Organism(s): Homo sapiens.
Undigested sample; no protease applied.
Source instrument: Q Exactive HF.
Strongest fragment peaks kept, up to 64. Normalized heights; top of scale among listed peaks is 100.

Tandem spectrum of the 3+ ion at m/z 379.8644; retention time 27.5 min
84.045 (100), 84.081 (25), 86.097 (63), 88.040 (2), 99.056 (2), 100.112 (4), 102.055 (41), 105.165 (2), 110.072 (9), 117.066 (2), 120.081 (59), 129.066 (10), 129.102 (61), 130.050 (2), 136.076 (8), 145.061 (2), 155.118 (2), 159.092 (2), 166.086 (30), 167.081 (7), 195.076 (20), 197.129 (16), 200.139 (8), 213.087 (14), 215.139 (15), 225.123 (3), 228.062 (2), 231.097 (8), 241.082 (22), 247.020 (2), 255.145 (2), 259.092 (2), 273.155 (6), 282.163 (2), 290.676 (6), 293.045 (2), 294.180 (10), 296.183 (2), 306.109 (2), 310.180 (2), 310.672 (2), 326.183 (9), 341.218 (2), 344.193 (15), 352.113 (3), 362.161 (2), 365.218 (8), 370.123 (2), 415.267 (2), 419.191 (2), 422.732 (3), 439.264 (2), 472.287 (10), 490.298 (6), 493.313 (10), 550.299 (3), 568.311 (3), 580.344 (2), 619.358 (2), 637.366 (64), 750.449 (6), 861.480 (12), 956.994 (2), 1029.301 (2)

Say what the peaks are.
immonium E-H2O at 84.045, immonium K-NH3 at 84.081, immonium L/I at 86.097, a1+ at 102.055, internal GS-CO at 117.066, immonium F at 120.081, internal GS at 145.061, y1+ at 166.086, internal KA at 200.139, a2+ at 231.097, b2-H2O+ at 241.082, internal GSK-H2O at 255.145, b2+ at 259.092, internal GSK at 273.155, y5-NH3++ at 282.163, y5++ at 290.676, y2+ at 294.180, y6-H2O++ at 310.180, y6-NH3++ at 310.672, internal GSKA at 344.193, y3+ at 365.218, b3-H2O+ at 370.123, internal SKAK at 415.267, y4+ at 493.313, y5+ at 580.344, y6-H2O+ at 619.358, y6+ at 637.366, y7+ at 750.449, y8-H2O+ at 861.480

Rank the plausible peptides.
1) EEELGSKAKF (99%)

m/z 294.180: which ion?
The signal at m/z 294.180 corresponds to y2+, namely the last 2 residues (KF), charge 1+.

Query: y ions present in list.
y1, y2, y3, y4, y5, y6 and y7.

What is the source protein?
Alpha-enolase (ENO1, P06733), residues 414 to 423.

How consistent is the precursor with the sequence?
We calculate m/z 379.8644, so the error is 0.0 ppm.